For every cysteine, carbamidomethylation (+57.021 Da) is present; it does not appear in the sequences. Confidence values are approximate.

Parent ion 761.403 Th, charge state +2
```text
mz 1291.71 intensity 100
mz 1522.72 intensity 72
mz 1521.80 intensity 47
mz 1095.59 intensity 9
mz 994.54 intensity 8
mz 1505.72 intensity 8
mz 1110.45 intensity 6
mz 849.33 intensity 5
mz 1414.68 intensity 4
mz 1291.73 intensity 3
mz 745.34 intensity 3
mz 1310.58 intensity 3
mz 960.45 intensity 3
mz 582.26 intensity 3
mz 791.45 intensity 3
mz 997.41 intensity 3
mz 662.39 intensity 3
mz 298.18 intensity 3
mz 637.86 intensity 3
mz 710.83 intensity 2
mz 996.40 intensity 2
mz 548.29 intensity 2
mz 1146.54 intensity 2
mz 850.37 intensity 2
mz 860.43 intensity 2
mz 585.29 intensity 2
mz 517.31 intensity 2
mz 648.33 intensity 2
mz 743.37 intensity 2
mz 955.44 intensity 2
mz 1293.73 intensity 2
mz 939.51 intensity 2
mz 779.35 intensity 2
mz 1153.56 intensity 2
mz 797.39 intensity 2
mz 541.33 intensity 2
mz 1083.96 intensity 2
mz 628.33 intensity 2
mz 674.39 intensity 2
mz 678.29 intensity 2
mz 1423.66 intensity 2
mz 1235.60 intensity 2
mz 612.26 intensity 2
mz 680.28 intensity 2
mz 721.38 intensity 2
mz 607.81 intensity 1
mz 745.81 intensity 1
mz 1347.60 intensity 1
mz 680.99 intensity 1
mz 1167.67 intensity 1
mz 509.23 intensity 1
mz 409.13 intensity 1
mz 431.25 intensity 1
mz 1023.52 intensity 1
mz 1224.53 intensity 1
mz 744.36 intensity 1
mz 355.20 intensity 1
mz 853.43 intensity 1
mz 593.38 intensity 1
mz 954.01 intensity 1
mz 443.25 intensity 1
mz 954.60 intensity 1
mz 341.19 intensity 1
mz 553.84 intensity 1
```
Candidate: TEPVTGFQKAMVK(hib) (outside chance)
Peak assignments: 298.18 is internal-PVT, 548.29 is y9++, 585.29 is b6, 662.39 is y5, 860.43 is b8, 994.54 is y8, 1095.59 is y9, 1291.71 is y11, 1521.80 is prec

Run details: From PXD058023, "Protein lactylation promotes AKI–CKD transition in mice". The sample was prepared from Mus musculus. Sample details: material: kidney. Digestion of the proteins employed trypsin. Acquisition was done on timsTOF Pro. These are deconvoluted peaks, so an ion of higher charge, the precursor included, can appear at its 1+ m/z.